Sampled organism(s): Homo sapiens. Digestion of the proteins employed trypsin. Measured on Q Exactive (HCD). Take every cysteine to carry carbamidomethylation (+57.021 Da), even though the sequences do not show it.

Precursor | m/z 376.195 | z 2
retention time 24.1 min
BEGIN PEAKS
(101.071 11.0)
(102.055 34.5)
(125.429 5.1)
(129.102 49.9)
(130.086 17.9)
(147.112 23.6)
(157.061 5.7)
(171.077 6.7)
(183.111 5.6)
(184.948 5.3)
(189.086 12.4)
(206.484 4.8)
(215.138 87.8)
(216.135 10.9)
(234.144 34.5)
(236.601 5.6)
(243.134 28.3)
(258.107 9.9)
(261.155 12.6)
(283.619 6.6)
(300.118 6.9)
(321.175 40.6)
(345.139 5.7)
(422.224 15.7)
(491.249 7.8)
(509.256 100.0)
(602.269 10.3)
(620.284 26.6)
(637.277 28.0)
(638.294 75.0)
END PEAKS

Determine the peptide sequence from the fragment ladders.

Given a precursor m/z of 376.195 and a charge of 2+, the neutral mass equals 750.375 Da.

y series, read from the C-terminus, beginning at water plus a proton (19.018):
y1 147.112: +128.094 = K
y2 234.144: +87.032 = S
y3 321.175: +87.031 = S
y4 422.224: +101.049 = T
y5 509.256: +87.032 = S
y6 638.294: +129.038 = E
From: last y ion; to: whole peptide (MH+); difference: 113.09 = L/I

Peptide: LESTSSK | calculated mass: 750.376 Da. The ladders do not distinguish L from I.

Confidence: 99%
Peak assignments:
| m/z | ion |
|---|---|
| 147.112 | y1 +K |
| 234.144 | y2 +S |
| 321.175 | y3 +S |
| 422.224 | y4 +T |
| 509.256 | y5 +S |
| 638.294 | y6 +E |
| 243.134 | b2 +LE |
| 129.102 | y1-H2O |
| 130.086 | y1-NH3 |
| 216.135 | y2-H2O |
| 491.249 | y5-H2O |
| 620.284 | y6-H2O |
| 215.138 | a2 |
| 171.077 | int. ST-H2O |
| 189.086 | int. ST |
| 102.055 | E immonium |